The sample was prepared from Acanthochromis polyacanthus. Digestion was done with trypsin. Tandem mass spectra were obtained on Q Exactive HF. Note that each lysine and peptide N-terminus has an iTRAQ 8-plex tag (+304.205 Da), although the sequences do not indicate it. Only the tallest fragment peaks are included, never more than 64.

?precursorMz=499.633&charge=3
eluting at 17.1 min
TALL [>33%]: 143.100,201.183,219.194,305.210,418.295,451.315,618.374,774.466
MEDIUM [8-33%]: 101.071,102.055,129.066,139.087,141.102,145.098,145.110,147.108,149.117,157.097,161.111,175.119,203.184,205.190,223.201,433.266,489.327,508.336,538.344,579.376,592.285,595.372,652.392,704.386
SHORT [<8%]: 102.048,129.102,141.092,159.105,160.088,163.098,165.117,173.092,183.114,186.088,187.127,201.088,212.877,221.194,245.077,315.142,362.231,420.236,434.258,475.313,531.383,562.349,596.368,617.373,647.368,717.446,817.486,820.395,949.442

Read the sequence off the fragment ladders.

From precursor m/z 499.633 and charge 3+, the neutral mass comes to 1495.877 Da.

Reading the y ions from the C-terminus, with water plus a proton (19.018) as the start:
y1 451.315: +432.297 = K(+304.21)
y2 538.344: +87.029 = S
y3 595.372: +57.028 = G
y4 652.392: +57.020 = G
The gap from the last y ion to the whole peptide (MH+) is 844.49, which corresponds to a gap (residues unknown)

The b ladder begins at 1.007 (a proton) and is read from the N-terminus:
b1 418.295: +417.288 = L/I with the terminal +304.21
b2 489.327: +71.032 = A
b3 618.374: +129.047 = E
b4 717.446: +99.072 = V
b5 774.466: +57.020 = G

The complement of y 652.392 lies 71.03 from b 774.466: A

For the matched peptide, IAEVGAGGSK, the calculated mass is 1495.882 Da. These steps cannot tell L from I.

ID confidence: 99%
Annotated peaks: y1 at 451.315, y2 at 538.344, y3 at 595.372, y4 at 652.392, b1 at 418.295, b2 at 489.327, b3 at 618.374, b4 at 717.446, b5 at 774.466, int. GAG at 186.088, immonium E at 102.055, whole tag at 305.210